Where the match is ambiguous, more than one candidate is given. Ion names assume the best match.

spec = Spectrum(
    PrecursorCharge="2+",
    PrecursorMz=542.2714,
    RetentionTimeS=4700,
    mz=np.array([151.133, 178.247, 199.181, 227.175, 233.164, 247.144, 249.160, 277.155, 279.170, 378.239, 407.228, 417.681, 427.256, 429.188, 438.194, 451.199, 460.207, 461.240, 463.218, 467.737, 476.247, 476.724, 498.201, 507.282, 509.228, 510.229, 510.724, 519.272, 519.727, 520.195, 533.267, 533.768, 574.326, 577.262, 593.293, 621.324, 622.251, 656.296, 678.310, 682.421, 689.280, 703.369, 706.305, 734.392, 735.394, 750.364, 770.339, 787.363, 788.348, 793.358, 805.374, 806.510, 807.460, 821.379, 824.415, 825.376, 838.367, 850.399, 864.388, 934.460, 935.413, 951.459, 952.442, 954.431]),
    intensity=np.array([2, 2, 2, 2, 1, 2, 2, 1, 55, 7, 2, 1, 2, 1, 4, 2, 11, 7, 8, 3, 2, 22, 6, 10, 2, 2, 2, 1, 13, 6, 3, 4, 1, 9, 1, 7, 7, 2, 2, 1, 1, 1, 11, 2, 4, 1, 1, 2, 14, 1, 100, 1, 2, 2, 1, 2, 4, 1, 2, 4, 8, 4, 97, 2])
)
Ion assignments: 279.170 y(2), 378.239 y(3), 507.282 y(4), 621.324 y(5), 750.364 y(6), 463.218 b(4), 577.262 b(5), 706.305 b(6), 805.374 b(7), 952.442 b(8), 689.280 b(6)-NH3, 787.363 b(7)-H2O, 788.348 b(7)-NH3, 935.413 b(8)-NH3, 678.310 a(6), 533.267 p-H2O++, 247.144 int VF, 533.768 p-H2O++ 13C
Best candidate: YGIENEVFL
P(correct): 99%
Also possible: -
Modified residues: none
Formula: C51H74N10O16
Share of listed intensity explained: 69%
Bonds covered: 6 of 8
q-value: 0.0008
Observed mass: 1082.528 Da

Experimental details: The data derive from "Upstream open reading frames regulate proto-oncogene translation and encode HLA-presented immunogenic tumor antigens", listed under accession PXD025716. Species: Homo sapiens. Sample details: material: CD34-enriched hematopoietic progenitor cells from mobilized blood; clinical group: benign (no hematological malignancy); extract: HLA class I peptides (W6/32 immunoaffinity); method: nano-LC-MS/MS, Orbitrap Fusion Lumos, CID, positive. Enzyme field: none; sample not digested. MS2 fragmentation method: CID.